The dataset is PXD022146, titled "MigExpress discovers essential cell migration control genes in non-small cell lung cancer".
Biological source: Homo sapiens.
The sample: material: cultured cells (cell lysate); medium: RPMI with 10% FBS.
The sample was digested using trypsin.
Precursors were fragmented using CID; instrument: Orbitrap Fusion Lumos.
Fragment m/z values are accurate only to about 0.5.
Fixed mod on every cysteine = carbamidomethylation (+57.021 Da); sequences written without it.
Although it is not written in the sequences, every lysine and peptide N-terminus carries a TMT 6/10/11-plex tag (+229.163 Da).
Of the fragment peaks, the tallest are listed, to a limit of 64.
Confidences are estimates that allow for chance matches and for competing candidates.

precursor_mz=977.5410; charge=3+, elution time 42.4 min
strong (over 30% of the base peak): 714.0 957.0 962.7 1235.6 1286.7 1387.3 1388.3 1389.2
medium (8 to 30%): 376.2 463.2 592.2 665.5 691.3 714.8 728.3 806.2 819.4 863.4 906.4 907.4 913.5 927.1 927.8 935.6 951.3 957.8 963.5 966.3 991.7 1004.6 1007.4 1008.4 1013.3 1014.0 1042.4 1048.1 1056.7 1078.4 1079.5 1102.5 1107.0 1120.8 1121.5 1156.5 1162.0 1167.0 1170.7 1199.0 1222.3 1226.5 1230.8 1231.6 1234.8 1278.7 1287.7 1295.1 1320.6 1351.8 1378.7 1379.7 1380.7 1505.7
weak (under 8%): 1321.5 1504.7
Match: LQQENSILRDALNQATSQVESK
Estimated confidence: near certain
PTMs: only the fixed ones
Formula: C118[13C]8H214N34[15N]2O43
Monoisotopic mass: 2929.5875 Da
Share of listed intensity explained: 40%
From protein: Ribosome-binding protein 1 (RRBP1, Q9P2E9)
Order not shown by the fragments: N5-I7, L8-D10, A11-L12, N13-Q14
Fragment matches:
- 376.2: y1
- 463.2: y2
- 592.2: y3
- 691.3: y4
- 819.4: y5
- 906.4: y6
- 1007.4: y7
- 1078.4: y8
- 1320.6: y10
- 1504.7: y12
- 1102.5: y18++
- 1167.0: y19++
- 1230.8: y20++
- 1295.1: y21++
- 728.3: b4
- 1042.4: b7
- 714.0: b10++
- 927.1: b14++
- 962.7: b15++
- 1013.3: b16++
- 1056.7: b17++
- 1120.8: b18++
- 1234.8: b20++
- 863.4: b13++ or y21+++
- 907.4: y6 iso1
- 1008.4: y7 iso1
- 1321.5: y10 iso1